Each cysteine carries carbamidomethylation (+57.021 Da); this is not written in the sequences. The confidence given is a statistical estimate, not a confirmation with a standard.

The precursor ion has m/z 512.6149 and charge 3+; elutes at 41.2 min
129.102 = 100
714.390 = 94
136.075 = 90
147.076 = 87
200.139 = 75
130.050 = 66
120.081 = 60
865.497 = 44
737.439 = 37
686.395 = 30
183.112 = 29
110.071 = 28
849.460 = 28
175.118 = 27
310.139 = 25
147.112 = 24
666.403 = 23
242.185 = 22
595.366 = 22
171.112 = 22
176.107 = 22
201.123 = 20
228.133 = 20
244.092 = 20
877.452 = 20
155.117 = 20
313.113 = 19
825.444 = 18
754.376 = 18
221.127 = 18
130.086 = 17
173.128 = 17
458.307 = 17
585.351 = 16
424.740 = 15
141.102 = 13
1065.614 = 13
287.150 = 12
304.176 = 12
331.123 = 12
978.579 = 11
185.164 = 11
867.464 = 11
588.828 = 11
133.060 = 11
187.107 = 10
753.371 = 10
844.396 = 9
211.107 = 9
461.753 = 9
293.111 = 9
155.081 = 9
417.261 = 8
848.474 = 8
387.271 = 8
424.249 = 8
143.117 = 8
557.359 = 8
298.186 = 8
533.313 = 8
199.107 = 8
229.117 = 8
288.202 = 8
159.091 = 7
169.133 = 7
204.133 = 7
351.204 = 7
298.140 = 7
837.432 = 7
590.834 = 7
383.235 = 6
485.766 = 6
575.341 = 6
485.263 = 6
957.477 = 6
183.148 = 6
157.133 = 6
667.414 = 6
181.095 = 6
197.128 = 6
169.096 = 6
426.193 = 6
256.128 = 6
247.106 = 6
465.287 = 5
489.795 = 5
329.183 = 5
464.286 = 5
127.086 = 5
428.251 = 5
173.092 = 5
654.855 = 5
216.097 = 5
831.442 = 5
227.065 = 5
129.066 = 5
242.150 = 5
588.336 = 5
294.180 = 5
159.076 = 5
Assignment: NLDQSIQAAHAVLR
Posterior probability: 0.99
Close rivals: none close
Molecular formula: C65H110N22O21; Calculated monoisotopic mass: 1534.8216 Da; Error: +0.8 ppm; Bond coverage: 11 of 13; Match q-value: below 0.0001; Protein: GOLD domain-containing protein (PTTT1_LOCUS13670, A0A8J9X334); Location: 229-242; Organism: Phaeodactylum tricornutum; Order taken from the database: N1-L2, D3-Q4
Explained peaks: imm H (110.071), y1 (175.118), a2 (200.139), b2-NH3 (211.107), b2 (228.133), y2 (288.202), y5^2 (298.186), int. DQS-H2O (313.113), int. QSI (329.183), int. DQS (331.123), y3 (387.271), y8-NH3^2 (424.740), y4 (458.307), y9^2 (489.795), y10^2 (533.313), y11-H2O^2 (588.336), y11-NH3^2 (588.828), y5 (595.366), y12^2 (654.855), y6 (666.403), y7 (737.439), y8-NH3 (848.474), y8 (865.497), y9 (978.579), y10 (1065.614)
Likely also present: FRLPAEYQ (2+, m/z 512.27): y1 (147.076), b2 (304.176), y2 (310.139), b3 (417.261), b5 (585.351), b6 (714.390), b7 (877.452)

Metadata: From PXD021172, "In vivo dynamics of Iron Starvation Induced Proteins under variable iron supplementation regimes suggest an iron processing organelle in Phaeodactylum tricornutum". Species sampled: Phaeodactylum tricornutum. Recorded for this sample: material: cells. Digestion: trypsin. Spectra from Q Exactive Plus.